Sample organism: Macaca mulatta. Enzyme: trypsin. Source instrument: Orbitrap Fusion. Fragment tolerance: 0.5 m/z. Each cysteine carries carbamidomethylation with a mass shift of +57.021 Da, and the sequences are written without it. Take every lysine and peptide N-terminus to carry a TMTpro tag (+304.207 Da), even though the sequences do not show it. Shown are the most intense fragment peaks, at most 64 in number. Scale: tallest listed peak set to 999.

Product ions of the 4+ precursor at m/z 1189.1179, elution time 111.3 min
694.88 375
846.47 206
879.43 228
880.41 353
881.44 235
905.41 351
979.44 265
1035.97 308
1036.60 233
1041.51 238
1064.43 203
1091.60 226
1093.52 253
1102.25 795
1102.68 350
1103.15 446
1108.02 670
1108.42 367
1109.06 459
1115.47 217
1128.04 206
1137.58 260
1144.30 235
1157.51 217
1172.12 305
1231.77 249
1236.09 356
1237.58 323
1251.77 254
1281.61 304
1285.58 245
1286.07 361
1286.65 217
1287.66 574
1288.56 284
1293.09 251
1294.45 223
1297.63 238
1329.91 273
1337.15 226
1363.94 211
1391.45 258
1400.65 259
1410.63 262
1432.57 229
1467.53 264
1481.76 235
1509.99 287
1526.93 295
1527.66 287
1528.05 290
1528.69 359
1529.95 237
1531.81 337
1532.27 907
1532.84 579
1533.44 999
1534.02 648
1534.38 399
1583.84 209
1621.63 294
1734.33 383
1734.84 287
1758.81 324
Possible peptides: {"KTFSQSPQGEEELDVEFLMEETSDRPENLITNK": 0.90}
Molecular formula: C188[13C]21H333N45[15N]6O71S | Calculated monoisotopic mass: 4752.4262 Da | Mass error: +3.4 ppm | Matched intensity: 19% | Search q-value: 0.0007 | Precursor neutral mass: 4752.442 Da | Stretches of unproven order: K1-S6, P7-Q8, G9-E10, E11-D14, E16-L18, M19-E20, T22-D24, R25-K33
Assigned peaks: 694.88 y9++, 846.47 y12++, 1236.09 y18++, 1285.58 y19++, 1287.66 b6, 1288.56 b6 isotope, 1337.15 b18++, 1467.53 b20++, 1528.69 y23++, 1531.81 b21++, 1583.84 y24-H2O++, 1621.63 y25++, 1734.33 y27++